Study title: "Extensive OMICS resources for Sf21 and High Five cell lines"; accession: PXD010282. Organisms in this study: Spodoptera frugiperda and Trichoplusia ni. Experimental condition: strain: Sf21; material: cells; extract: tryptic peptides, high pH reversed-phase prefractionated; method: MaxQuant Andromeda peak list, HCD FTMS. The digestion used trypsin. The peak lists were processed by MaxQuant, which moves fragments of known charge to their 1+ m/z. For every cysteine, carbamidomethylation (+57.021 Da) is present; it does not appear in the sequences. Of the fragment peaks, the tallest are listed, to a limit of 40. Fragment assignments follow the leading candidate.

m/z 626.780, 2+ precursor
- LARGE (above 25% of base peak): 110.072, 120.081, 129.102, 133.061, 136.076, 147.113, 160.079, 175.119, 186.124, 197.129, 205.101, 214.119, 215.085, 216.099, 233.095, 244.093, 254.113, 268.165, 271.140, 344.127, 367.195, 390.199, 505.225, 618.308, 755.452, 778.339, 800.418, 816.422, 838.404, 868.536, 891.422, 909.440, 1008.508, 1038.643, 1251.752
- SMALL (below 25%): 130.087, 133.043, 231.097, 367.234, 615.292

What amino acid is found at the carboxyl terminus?
Lysine, K.

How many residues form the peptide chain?
The peptide has 10 residues.

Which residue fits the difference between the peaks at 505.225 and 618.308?
That is a gap of 113.083, so it matches leucine or isoleucine (L/I) (residue mass 113.084).

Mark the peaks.
- 147.113: y1
- 390.199: y3
- 505.225: y4
- 618.308: y5
- 778.339: y6
- 891.422: y7
- 233.095: b2
- 129.102: y1-H2O
- 130.087: y1-NH3
- 215.085: b2-H2O
- 344.127: b3-H2O
- 205.101: a2
- 133.043: Imm-C(cam)

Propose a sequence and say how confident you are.
MTELCLDNEK
Confidence: 99%

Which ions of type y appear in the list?
y1, y3, y4, y5, y6 and y7.

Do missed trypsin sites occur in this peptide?
None.

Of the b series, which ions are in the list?
b2.